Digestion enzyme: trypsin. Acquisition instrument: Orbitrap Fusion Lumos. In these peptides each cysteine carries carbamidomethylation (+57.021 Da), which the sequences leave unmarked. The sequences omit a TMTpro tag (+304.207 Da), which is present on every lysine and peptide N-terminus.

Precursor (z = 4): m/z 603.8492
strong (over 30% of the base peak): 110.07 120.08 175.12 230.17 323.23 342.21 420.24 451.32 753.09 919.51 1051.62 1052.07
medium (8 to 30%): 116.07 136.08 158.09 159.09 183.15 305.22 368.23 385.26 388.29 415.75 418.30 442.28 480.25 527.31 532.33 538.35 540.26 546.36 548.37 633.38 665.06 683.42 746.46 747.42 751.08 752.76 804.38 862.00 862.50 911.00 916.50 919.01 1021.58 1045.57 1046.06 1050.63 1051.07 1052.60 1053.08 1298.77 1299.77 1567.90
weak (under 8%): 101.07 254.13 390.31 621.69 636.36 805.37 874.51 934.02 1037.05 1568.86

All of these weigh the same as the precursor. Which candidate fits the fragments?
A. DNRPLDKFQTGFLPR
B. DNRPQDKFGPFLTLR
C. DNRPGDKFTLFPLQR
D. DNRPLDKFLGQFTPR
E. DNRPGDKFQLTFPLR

Answer E: DNRPGDKFQLTFPLR.

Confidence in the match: 0.99
Fragment annotation:
mz,ion
101.07,imm(Q)
120.08,imm(F)
158.09,y1-NH3
175.12,y1
305.22,cleaved tag
368.23,y3-NH3
385.26,y3
420.24,b1
480.25,b6(2+)
532.33,y4
633.38,y5
665.06,y14(3+)
746.46,y6
862.00,y12(2+)
862.50,y12(2+) M+1
874.51,y7
1021.58,y8